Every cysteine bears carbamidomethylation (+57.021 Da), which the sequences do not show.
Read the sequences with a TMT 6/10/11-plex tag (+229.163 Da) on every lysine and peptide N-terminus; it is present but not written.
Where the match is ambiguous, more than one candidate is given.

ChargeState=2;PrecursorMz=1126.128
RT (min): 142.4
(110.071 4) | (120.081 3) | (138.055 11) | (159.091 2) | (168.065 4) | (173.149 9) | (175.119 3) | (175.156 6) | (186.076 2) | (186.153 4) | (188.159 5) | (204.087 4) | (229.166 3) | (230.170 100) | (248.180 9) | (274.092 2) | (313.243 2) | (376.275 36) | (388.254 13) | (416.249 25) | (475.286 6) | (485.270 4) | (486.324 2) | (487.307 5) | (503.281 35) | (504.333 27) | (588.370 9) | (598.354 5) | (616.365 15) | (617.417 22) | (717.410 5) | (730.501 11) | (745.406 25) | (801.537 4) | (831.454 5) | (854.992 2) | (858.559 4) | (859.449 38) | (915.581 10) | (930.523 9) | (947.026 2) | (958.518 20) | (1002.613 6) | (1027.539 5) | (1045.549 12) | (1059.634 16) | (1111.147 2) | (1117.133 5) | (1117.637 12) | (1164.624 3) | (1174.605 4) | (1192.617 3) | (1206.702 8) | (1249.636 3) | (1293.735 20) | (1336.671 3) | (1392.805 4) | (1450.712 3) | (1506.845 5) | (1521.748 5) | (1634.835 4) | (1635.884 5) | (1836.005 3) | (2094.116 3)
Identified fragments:
* 376.275 = y1 +K
* 504.333 = y2 +Q
* 617.417 = y3 +L
* 730.501 = y4 +L
* 801.537 = y5 +A
* 858.559 = y6 +G
* 915.581 = y7 +G
* 1002.613 = y8 +S
* 1059.634 = y9 +G
* 1206.702 = y10 +F
* 1293.735 = y11 +S
* 1392.805 = y12 +V
* 1506.845 = y13 +N
* 1635.884 = y14 +E
* 1836.005 = y16 +SI
* 416.249 = b1 +W
* 503.281 = b2 +S
* 616.365 = b3 +I
* 745.406 = b4 +E
* 859.449 = b5 +N
* 958.518 = b6 +V
* 1045.549 = b7 +S
* 1192.617 = b8 +F
* 1249.636 = b9 +G
* 1336.671 = b10 +S
* 1450.712 = b12 +GG
* 1521.748 = b13 +A
* 1634.835 = b14 +L
* 486.324 = y2-H2O
* 487.307 = y2-NH3
* 485.270 = b2-H2O
* 598.354 = b3-H2O
* 1027.539 = b7-H2O
* 1174.605 = b8-H2O
* 388.254 = a1
* 475.286 = a2
* 588.370 = a3
* 717.410 = a4
* 831.454 = a5
* 930.523 = a6
* 1164.624 = a8
* 120.081 = imm F
* 159.091 = imm W
* 230.170 = intact tag
Candidate: WSIENVSFGSGGALLQK (very high)
Modified residues: only the fixed ones | Elemental formula: C97[13C]8H165N23[15N]2O29 | Share of listed intensity explained: 85% | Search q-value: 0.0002 | Observed mass: 2250.241 Da | Residues whose order the peaks leave open: none

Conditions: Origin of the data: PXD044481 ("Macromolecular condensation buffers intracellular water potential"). The sample was prepared from Mus musculus. The sample: material: primary lung fibroblasts; tmt channels: control, hypoosmotic, hyperosmotic, low temperature, high temperature (duplicates) mixed in one run. Protease: trypsin. Instrument = Q Exactive; fragmentation = HCD.